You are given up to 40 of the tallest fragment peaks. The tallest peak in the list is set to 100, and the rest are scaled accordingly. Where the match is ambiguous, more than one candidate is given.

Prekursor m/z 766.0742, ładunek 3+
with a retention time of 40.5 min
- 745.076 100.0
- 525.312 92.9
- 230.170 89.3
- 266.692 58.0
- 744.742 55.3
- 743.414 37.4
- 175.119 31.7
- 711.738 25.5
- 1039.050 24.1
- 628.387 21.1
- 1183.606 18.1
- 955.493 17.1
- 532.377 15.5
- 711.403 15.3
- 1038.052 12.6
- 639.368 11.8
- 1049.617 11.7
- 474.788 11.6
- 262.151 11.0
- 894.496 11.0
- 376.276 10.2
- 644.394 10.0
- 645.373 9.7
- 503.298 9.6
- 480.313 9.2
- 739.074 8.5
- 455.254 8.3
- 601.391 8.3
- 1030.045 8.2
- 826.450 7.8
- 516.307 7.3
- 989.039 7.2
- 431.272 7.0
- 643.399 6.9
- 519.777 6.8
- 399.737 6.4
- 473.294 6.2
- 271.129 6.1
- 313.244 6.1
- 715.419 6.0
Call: (tmt)-GLK(succ)DM(ox)ELDTSSIEK(tmt)R
Probability: 90%
Lower-ranked matches: none
Modified residues: a TMT 6/10/11-plex tag on the N-terminus, succinylation on K3, oxidation on M5 and a TMT 6/10/11-plex tag on K14; Elemental formula: C91[13C]8H168N22[15N]2O35S; Monoisotopic mass: 2295.2034 Da; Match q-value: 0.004; Protein: Ryanodine receptor 1 (Ryr1, E9PZQ0); Position in protein: 2941-2955; Taxon: Mus musculus; Measured neutral mass: 2295.201 Da; Order not shown by the fragments: G1-K3, M5-E6, L7-D8, S11-E13
Matched peaks:
mz,ion
745.076,p-CH4SO+++ iso1
525.312,y(7)++
230.170,intact tag
266.692,y(2)++
744.742,p-CH4SO+++
743.414,b(4)
175.119,y(1)
628.387,b(3)
1183.606,b(8)-CH4SO
955.493,b(6)-CH4SO
532.377,y(2)
639.368,y(9)++
1049.617,y(7)
474.788,y(6)++
644.394,y(3)-NH3
826.450,b(5)-CH4SO
516.307,y(7)-H2O++
431.272,y(5)++
715.419,a(4)

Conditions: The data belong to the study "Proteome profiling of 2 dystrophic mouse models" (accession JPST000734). Taxonomy: Mus musculus. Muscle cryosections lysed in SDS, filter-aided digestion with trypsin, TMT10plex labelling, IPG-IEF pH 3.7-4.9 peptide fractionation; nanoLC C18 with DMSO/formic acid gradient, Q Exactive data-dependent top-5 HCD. The sample: strain: C57BL/6 background; material: tibialis anterior muscle; health: mixed: healthy and Duchenne muscular dystrophy models; time: 16 weeks of age; multiplexed genotypes: wild type, mdx, mdx52 (3 mice each); fraction: IEF fraction 26. Proteolytic enzyme: trypsin. Spectra were acquired by HCD fragmentation; the instrument was Q Exactive.